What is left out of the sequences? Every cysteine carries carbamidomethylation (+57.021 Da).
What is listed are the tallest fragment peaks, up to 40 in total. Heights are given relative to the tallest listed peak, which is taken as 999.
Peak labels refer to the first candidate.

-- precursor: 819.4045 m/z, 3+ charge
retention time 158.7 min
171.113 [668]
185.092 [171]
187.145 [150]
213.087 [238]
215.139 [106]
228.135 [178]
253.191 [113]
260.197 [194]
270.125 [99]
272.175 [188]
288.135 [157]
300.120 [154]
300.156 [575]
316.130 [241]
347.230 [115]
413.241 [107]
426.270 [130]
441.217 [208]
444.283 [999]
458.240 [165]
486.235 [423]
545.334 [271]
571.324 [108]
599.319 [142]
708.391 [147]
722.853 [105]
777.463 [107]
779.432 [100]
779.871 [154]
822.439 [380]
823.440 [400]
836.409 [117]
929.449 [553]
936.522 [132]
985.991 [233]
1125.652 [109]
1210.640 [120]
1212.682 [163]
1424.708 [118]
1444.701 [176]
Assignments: 260.197 (y2 +LK) | 347.230 (y3 +S) | 444.283 (y4 +P) | 545.334 (y5 +T) | 708.391 (y6 +Y) | 822.439 (y7 +N) | 1210.640 (y11) | 1444.701 (y13 +PD[+21.9819]) | 722.853 (y13^2) | 779.871 (y14^2 +N) | 836.409 (y15^2 +I) | 929.449 (y17^2 +GE) | 985.991 (y18^2 +I) | 171.113 (b2 +GL) | 300.156 (b3 +E) | 486.235 (b4 +W) | 599.319 (b5 +I) | 426.270 (y4-18) | 458.240 (a4) | 571.324 (a5) | 185.092 (internal-PS) | 187.145 (internal-TI-28) | 215.139 (internal-TI) | 228.135 (internal-IN) | 288.135 (internal-EW-28) | 316.130 (internal-EW) | 413.241 (internal-IGEI) | 823.440 (y7 13C)
Ranking: {"GLEWIGEINPDSSTINYTPSLK with a sodium ion in place of a proton (+21.982 Da) (unlocalised)": 0.90}
Measured neutral mass: 2455.192 Da

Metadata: The protein sample was treated with trypsin for digestion. Instrument: Q Exactive HF; fragmentation: HCD.